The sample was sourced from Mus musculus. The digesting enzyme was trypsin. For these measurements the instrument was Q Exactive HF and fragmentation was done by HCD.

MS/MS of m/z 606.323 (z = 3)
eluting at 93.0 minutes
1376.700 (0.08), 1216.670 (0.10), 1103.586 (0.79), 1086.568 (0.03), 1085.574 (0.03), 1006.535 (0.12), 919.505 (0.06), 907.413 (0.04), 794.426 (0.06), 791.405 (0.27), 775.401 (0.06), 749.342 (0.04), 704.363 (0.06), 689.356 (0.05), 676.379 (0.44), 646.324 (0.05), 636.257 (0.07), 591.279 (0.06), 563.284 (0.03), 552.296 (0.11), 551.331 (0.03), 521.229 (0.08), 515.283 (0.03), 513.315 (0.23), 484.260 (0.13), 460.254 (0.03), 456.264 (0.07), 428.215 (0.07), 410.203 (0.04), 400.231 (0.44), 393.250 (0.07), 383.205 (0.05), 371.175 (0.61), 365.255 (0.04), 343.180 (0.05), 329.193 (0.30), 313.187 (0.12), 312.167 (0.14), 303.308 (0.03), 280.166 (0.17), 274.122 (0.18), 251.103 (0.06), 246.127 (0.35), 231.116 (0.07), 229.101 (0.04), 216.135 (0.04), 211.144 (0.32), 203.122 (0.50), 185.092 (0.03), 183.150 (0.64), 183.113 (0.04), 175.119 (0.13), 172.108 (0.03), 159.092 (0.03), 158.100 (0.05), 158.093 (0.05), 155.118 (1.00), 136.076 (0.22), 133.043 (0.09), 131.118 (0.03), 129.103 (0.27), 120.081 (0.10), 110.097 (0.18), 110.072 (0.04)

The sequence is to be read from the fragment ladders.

The precursor m/z of 606.323 at charge 3+ translates to a neutral mass of 1815.947 Da.

y series, C-terminal residue first, counted from water plus a proton (19.018):
y1 175.119: +156.101 = R
y3 329.193: +154.074 = a gap that may be G + P (this step gives no order)
y4 400.231: +71.038 = A
y5 513.315: +113.084 = L/I
y6 676.379: +163.064 = Y
y7 791.405: +115.026 = D
y8 919.505: +128.100 = K
y9 1006.535: +87.030 = S
y10 1103.586: +97.051 = P
y11 1216.670: +113.084 = L/I
y12 1376.700: +160.030 = C(+57.02)
The gap from the last y ion to the whole peptide (MH+) is 440.25, which corresponds to residues not identified by this step

Partial sequence: {440.25}C(+57.02)LPSKDYLA{154.074}R. L is written for L/I.

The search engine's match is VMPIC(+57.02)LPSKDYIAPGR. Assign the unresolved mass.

The gap of 440.25 is VMPI, calculated 440.246.
The gap of 154.074 is PG, calculated 154.074.
The peptide's calculated mass is 1815.938 Da.

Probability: 0.99
Marked peaks:
immonium C(cam)	133.043
immonium Y	136.076
y(1)-NH3	158.093
y(1)	175.119
PI-CO internal	183.150
PS internal	185.092
a(2)	203.122
PI internal	211.144
SK internal	216.135
MP internal	229.101
b(2)	231.116
IC(+57.02)-CO internal	246.127
IC(+57.02) internal	274.122
y(3)-NH3	312.167
PSK internal	313.187
y(3)	329.193
PIC(+57.02) internal	371.175
y(4)-NH3	383.205
y(4)	400.231
PSKD internal	428.215
y(8)(2+)	460.254
PIC(+57.02)L internal	484.260
y(5)	513.315
y(10)(2+)	552.296
PSKDY internal	591.279
y(6)	676.379
PSKDYI internal	704.363
y(7)	791.405
y(8)	919.505
y(9)	1006.535
y(10)-H2O	1085.574
y(10)-NH3	1086.568
y(10)	1103.586
y(11)	1216.670
y(12)	1376.700
Further peaks fit a co-eluting peptide: KGTDIMYTGTLDC(+57.02)WR/3 at m/z 606.29, with b(5) 515.283, y(3) 521.229, y(4) 636.257, b(6) 646.324, y(5) 749.342, y(7) 907.413